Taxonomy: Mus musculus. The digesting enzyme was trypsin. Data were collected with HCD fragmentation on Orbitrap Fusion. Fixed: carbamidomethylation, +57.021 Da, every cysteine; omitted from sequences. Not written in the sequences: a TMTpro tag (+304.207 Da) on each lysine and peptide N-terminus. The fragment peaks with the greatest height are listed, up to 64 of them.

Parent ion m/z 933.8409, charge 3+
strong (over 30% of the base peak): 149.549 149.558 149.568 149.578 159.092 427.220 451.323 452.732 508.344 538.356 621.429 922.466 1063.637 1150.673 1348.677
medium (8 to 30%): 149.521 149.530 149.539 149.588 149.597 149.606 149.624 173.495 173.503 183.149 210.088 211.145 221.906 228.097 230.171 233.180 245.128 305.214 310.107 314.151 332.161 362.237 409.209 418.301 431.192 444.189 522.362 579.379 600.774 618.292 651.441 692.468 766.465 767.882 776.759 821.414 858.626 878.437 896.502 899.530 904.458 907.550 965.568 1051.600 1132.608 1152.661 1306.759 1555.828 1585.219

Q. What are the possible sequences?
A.
1. GPCTTTPLTDWITSGSQALGK	0.90

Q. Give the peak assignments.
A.
Imm-W: 159.09
cleaved tag: 305.21
b1: 362.24
int PLTD: 427.22
y1: 451.32
y2: 508.34
y3: 621.43
y4: 692.47
b5: 821.41
b6-H2O: 904.46
y6: 907.55
b6: 922.47
y8: 1051.60
b8: 1132.61
y9: 1152.66
b10: 1348.68

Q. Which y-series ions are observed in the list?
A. y1, y2, y3, y4, y6, y8 and y9.

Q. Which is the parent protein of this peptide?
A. Adrenocortical dysplasia protein (Acd, Q5EE38), residues 195 to 215.

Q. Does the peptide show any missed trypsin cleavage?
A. Count: 0.